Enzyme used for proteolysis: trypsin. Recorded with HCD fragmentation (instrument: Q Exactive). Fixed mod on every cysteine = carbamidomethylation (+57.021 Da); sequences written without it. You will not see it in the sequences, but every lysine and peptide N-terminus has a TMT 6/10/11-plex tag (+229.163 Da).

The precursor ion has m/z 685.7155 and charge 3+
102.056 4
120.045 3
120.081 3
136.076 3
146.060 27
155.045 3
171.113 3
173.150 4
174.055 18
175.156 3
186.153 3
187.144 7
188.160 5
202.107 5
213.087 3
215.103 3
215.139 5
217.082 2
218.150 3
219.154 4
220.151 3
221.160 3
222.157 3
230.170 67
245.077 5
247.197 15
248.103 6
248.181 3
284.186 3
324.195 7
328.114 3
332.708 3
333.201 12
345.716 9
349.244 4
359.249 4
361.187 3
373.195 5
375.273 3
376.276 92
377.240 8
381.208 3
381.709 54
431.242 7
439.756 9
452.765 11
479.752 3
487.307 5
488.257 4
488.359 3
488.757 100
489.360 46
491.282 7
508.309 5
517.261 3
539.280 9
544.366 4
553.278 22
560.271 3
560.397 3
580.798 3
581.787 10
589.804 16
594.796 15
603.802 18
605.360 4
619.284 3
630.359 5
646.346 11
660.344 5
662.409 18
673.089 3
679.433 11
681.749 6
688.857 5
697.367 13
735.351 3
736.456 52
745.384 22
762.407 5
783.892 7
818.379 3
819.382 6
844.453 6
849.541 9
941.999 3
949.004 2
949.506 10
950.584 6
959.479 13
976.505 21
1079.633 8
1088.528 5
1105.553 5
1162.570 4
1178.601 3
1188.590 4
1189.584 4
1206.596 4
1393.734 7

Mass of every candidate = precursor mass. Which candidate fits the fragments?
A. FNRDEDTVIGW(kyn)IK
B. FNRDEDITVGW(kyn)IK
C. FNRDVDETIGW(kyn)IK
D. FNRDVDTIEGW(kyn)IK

C, FNRDVDETIGW(kyn)IK.

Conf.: fairly confident, 90%
Assignments:
ion	m/z
y1	376.276
y2	489.360
y3	679.433
y4	736.456
y5	849.541
y6	950.584
y7	1079.633
b1	377.240
b2	491.282
b3^2	324.195
b4	762.407
b4^2	381.709
b5^2	431.242
b6	976.505
b6^2	488.757
b7	1105.553
b7^2	553.278
b8	1206.596
b8^2	603.802
b9^2	660.344
b10^2	688.857
b11^2	783.892
y1-NH3	359.249
y3-NH3	662.409
b3-NH3	630.359
b4-NH3	745.384
b4-NH3^2	373.195
b5-NH3	844.453
b6-NH3	959.479
b6-H2O^2	479.752
b7-NH3	1088.528
b8-H2O	1188.590
b8-H2O^2	594.796
a1	349.244
a8	1178.601
IG internal	171.113
TI-CO internal	187.144
DV internal	215.103
TI internal	215.139
DE-CO internal	217.082
DE internal	245.077
GW(kyn) internal	248.103
IGW(kyn) internal	361.187
immonium E	102.056
immonium F	120.081
tag ion	230.170
b8-H2O M+1	1189.584